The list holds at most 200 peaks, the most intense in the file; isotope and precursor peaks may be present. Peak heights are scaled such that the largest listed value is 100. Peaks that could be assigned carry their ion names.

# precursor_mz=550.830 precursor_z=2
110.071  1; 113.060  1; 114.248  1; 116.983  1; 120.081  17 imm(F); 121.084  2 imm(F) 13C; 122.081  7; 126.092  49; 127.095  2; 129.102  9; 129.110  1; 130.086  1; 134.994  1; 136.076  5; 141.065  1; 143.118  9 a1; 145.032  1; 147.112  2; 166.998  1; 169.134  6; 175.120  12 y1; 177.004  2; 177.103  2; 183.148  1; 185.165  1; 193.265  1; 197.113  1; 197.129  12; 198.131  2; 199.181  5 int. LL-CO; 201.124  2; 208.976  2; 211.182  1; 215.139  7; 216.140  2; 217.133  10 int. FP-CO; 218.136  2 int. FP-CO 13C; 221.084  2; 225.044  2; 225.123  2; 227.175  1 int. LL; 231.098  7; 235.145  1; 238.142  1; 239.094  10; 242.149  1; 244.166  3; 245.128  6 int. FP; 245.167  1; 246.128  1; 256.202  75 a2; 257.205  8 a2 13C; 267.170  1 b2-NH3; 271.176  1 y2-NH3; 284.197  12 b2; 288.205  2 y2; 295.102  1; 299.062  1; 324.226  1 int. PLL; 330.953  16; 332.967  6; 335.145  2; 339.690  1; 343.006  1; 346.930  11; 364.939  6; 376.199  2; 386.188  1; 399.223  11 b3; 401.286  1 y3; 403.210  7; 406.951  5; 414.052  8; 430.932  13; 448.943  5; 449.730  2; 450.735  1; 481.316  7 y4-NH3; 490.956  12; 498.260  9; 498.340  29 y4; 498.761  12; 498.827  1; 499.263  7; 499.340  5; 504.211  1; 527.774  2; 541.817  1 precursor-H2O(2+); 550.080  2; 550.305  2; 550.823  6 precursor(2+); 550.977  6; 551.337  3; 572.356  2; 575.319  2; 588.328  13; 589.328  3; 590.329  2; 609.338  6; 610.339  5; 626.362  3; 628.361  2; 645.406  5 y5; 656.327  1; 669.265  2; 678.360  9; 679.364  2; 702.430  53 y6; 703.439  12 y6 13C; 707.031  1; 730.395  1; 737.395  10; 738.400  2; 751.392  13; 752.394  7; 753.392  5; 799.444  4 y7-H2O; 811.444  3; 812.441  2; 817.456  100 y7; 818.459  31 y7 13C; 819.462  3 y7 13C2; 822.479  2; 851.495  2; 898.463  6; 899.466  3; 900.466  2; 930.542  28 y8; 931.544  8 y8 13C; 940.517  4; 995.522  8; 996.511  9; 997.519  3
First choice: [Acetyl]-KLDGFPLLR - 80%; or K[Acetyl]LDGFPLLR - 15%
The doubt is over which residue is modified.
Protein: U2 small nuclear ribonucleoprotein A' (SNRPA1, P09661)
Taxon: Homo sapiens
Measured neutral mass: 1099.645 Da

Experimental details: Species: Homo sapiens. Digested with trypsin. The method of fragmentation was HCD.